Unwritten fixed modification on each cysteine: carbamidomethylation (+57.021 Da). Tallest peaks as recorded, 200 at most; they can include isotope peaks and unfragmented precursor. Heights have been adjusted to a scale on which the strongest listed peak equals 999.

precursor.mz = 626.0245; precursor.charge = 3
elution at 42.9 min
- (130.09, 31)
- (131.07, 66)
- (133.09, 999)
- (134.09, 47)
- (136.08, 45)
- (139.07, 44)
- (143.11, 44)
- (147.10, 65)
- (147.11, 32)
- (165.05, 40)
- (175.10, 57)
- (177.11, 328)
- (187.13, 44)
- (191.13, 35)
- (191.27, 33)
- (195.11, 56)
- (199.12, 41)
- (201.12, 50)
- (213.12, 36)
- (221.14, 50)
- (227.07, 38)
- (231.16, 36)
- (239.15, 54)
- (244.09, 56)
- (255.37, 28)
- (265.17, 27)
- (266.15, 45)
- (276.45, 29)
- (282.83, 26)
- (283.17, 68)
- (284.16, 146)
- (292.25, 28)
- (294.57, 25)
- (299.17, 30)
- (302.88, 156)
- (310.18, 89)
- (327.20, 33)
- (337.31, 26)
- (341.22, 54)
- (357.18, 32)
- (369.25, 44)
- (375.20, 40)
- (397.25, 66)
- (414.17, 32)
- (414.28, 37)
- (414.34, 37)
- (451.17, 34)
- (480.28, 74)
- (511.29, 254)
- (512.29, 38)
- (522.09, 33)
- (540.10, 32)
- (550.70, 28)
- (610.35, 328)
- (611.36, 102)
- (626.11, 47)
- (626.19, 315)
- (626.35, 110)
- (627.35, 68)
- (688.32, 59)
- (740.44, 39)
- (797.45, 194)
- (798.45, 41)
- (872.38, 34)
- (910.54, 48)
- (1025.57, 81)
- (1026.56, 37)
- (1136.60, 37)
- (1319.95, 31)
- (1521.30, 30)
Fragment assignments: [(147.11, "y1 +K"), (310.18, "y2 +Y"), (480.28, "y4 +GL"), (740.44, "y6 +LF"), (797.45, "y7 +G"), (910.54, "y8 +L"), (1025.57, "y9 +D"), (213.12, "b2 +(+26)-VS"), (284.16, "b3 +A"), (397.25, "b4 +L"), (511.29, "b5 +N"), (610.35, "b6 +V"), (130.09, "y1-17"), (1136.60, "y10-17"), (195.11, "b2-18"), (266.15, "b3-18"), (369.25, "a4"), (299.17, "internal-ALN"), (327.20, "internal-LNV"), (341.22, "internal-VLQ"), (357.18, "internal-LQD"), (375.20, "internal-GLFG"), (136.08, "imm Y"), (512.29, "b5+i"), (611.36, "b6+i"), (798.45, "y7+i"), (1026.56, "y9+i")]
Rank 1: (+26)-VSALNVLQDLGLFGLYK
Probability: 0.90
Other contenders: n/a
Mods: an acetaldehyde adduct on the N-terminus
Calculated monoisotopic mass: 1875.0506 Da
Cleavages seen: 12 of 16
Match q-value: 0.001
Taxon: Mus musculus
Precursor neutral mass: 1875.052 Da
Stretches of unproven order: V1-S2, L7-Q8, L12-F13, G14-L15

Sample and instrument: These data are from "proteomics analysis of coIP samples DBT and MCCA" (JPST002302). The specimen is from Mus musculus. Experimental condition: genotype: wild type; treatment: anti-MCCA antibody pull-down. Proteins were digested with trypsin. Setup: Q Exactive, HCD.